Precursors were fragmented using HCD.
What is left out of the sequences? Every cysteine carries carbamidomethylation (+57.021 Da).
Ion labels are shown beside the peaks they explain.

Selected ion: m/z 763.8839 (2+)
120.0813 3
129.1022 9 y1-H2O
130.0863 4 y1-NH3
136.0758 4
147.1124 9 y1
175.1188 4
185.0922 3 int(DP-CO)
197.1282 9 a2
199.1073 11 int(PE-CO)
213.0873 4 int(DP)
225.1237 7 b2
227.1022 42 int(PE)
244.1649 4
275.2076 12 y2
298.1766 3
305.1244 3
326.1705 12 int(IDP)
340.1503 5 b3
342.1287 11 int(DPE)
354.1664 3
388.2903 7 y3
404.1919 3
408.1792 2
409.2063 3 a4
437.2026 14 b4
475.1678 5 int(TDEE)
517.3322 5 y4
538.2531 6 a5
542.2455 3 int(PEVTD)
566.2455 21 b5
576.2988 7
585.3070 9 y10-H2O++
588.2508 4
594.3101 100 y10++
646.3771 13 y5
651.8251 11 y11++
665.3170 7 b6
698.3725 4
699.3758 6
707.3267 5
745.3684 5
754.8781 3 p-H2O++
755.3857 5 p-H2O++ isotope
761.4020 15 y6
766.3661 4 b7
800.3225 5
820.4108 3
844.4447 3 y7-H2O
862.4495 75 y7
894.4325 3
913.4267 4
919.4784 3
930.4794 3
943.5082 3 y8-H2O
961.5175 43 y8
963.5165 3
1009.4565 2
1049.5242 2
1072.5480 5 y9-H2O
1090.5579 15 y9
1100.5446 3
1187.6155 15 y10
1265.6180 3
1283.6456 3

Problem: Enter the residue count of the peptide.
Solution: Number of residues: 13.

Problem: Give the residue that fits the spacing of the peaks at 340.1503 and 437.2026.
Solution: The difference is 97.0523, which corresponds to proline (P), residue mass 97.0528.

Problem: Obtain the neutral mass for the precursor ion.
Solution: It is 1525.753 Da, since (m/z − 1.00728) × 2 gives that value.

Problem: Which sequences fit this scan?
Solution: {"[Gln->pyro-Glu]-QIDPEVTDEEIKK": "very strong, 99%"}